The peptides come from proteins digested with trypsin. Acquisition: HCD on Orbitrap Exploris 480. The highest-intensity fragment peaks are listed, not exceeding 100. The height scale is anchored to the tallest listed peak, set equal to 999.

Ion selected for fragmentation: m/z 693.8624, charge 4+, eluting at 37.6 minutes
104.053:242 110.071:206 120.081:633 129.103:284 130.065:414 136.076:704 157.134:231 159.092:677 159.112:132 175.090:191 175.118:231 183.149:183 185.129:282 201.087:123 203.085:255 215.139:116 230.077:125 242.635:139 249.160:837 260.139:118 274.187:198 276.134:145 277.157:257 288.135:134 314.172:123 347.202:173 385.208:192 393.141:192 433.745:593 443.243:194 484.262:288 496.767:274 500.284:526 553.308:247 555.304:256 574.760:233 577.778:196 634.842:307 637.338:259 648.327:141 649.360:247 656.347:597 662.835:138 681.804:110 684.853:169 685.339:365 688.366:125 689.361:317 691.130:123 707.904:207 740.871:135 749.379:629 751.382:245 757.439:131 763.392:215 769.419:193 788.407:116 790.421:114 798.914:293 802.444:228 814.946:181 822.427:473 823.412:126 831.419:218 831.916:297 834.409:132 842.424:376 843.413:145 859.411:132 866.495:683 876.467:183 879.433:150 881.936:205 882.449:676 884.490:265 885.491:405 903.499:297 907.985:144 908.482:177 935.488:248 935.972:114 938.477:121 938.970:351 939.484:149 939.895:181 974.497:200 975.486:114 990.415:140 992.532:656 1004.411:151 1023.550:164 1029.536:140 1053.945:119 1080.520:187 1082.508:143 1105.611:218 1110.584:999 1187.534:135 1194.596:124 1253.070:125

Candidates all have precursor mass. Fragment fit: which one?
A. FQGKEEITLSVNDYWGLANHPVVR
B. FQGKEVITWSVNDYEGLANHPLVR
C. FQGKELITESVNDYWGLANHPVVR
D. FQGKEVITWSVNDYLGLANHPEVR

D, that is, FQGKEVITWSVNDYLGLANHPEVR. Matched fragment ions of the b and y series: 4 for A, 13 for B, 4 for C and 19 for D.

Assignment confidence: 99%
Interpreted peaks:
imm. Y	136.08
imm. W	159.09
b15-NH3(2+)	882.45
y9	992.53
imm. F	120.08
y13(2+)	749.38
y4	500.28
y7	822.43
b8-H2O	885.49
y15(2+)	842.42
b6	689.36
y11(2+)	634.84
b8	903.50
y14(2+)	798.91
y9(2+)	496.77
y5	637.34
y10(2+)	553.31
y6	751.38
y1	175.12
b7	802.44
y10	1105.61
imm. H	110.07
b15-H2O(2+)	881.94
y2	274.19
b4-H2O	443.24
int(NDY)	393.14
b2	276.13
y13-NH3(2+)	740.87
b14(2+)	834.41
y9-NH3	975.49